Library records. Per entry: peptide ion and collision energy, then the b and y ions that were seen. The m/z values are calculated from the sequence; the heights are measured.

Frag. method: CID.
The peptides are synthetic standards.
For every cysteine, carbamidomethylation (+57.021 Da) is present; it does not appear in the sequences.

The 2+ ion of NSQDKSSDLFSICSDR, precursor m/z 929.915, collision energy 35
330.141	3	b3
377.178	7	y3
445.168	12	b4
537.209	41	y4
556.756	3	y9^2
573.263	5	b5
643.788	12	y11^2
650.293	19	y5
660.295	10	b6
661.815	5	b12^2
707.835	31	y12^2
737.325	66	y6
747.327	7	b7
765.349	12	y13^2
785.346	3	b14^2
829.378	14	y14^2
862.354	43	b8
872.894	34	y15^2
884.393	53	y7
975.438	10	b9
997.477	90	y8
1112.504	24	y9
1122.506	21	b10
1199.536	48	y10
1209.538	7	b11
1286.568	100	y11
1322.622	16	b12
1414.663	17	y12
1482.653	7	b13
1529.690	17	y13
1569.685	2	b14
1684.712	14	b15

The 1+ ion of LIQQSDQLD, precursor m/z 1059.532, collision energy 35
355.234	1	b3
483.293	3	b4
570.325	6	b5
577.246	1	y5
685.352	14	b6
705.305	7	y6
813.410	27	b7
833.364	13	y7
926.494	100	b8
946.448	2	y8

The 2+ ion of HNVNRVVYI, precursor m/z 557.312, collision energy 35
252.109	11	b2
295.165	13	y2
311.164	5	b5^2
351.178	2	b3
360.699	12	b6^2
394.234	2	y3
410.233	42	b7^2
488.782	1	y8^2
491.764	100	b8^2
493.302	4	y4
621.322	1	b5
649.403	1	y5
720.390	5	b6
763.446	7	y6
819.458	21	b7
862.515	16	y7
976.557	18	y8
982.522	2	b8

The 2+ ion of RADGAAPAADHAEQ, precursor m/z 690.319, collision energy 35
228.146	2	b2
320.164	3	b7^2
343.172	3	b3
371.162	1	y7^2
471.231	3	b5
484.215	9	y4
490.725	2	y10^2
517.244	29	b11^2
519.236	3	y11^2
542.268	18	b6
552.763	49	b12^2
576.749	2	y12^2
599.242	9	y5
612.268	3	y13^2
617.284	100	b13^2
639.321	1	b7
670.279	3	y6
710.358	5	b8
741.316	1	y7
781.395	14	b9
838.369	11	y8
896.422	17	b10
909.406	2	y9
1033.481	10	b11
1037.465	5	y11
1104.518	5	b12
1152.492	3	y12

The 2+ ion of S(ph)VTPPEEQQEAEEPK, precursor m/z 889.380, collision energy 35
705.823	100	y12^2
756.347	10	y13^2
1087.490	1	y9
1410.638	2	y12

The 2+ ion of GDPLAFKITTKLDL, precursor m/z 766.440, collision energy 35
383.193	1	b4
454.230	6	b5
488.308	2	y4
575.348	2	y10^2
589.356	3	y5
601.298	7	b6
643.379	9	b12^2
680.416	100	y12^2
690.403	4	y6
700.893	29	b13^2
803.487	5	y7
842.477	4	b8
931.582	5	y8
943.525	3	b9
1044.572	2	b10
1078.651	7	y9
1149.688	5	y10
1172.667	3	b11

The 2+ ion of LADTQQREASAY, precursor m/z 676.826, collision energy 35
253.118	14	y2
300.155	5	b3
340.150	14	y3
401.203	5	b4
411.187	5	y4
471.736	5	b8^2
476.728	5	y8^2
507.254	17	b9^2
527.252	7	y9^2
529.262	29	b5
540.230	4	y5
550.770	57	b10^2
584.765	7	y10^2
586.289	100	b11^2
620.284	3	y11^2
657.320	11	b6
696.331	24	y6
813.421	15	b7
824.390	26	y7
942.464	26	b8
952.448	13	y8
1013.501	93	b9
1053.496	10	y9
1100.533	47	b10
1168.523	15	y10
1171.570	15	b11
1239.560	1	y11

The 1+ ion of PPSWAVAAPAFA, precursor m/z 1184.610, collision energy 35
405.213	1	y4
468.224	8	b4
476.250	1	y5
539.261	18	b5
638.330	35	b6
709.367	33	b7
780.404	100	b8
877.457	6	b9
948.494	11	b10
1087.557	3	y11
1095.562	33	b11

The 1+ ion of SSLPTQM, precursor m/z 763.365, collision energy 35
278.117	4	y2
379.165	2	y3
476.217	100	y4
486.256	2	b5
589.301	12	y5
614.314	18	b6

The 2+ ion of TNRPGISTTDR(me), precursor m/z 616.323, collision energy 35
189.135	22	y1
216.098	4	b2
297.148	1	y5^2
304.162	5	y2
372.199	26	b3
405.209	2	y3
414.222	3	b8^2
430.727	2	y8^2
469.252	3	b4
506.257	4	y4
508.778	10	y9^2
522.259	6	b10^2
526.273	4	b5
565.799	12	y10^2
593.289	31	y5
639.357	11	b6
706.373	2	y6
726.389	3	b7
763.394	4	y7
827.437	4	b8
860.447	100	y8
928.485	4	b9
1043.512	95	b10

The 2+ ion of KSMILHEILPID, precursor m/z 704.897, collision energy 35
247.129	2	y2
344.182	34	y3
457.266	11	y4
460.259	3	b4
475.271	1	y8^2
476.768	1	b8^2
533.310	8	b9^2
570.350	3	y5
573.343	7	b5
581.836	32	b10^2
597.334	2	y10^2
638.378	60	b11^2
836.451	6	y7
839.444	5	b7
949.535	3	y8
952.528	17	b8
1062.619	1	y9
1065.613	100	b9
1280.692	2	y11

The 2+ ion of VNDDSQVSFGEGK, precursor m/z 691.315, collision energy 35
204.134	4	y2
214.119	4	b2
329.146	5	b3
333.177	3	y3
390.198	22	y4
444.173	8	b4
527.246	1	y10^2
531.205	4	b5
537.267	25	y5
584.759	2	y11^2
624.299	100	y6
641.781	16	y12^2
659.263	15	b6
723.367	40	y7
758.332	25	b7
845.364	6	b8
851.426	14	y8
938.458	26	y9
992.432	9	b9
1049.453	3	b10
1053.485	17	y10
1168.512	39	y11
1178.496	12	b11
1235.517	2	b12
1282.555	3	y12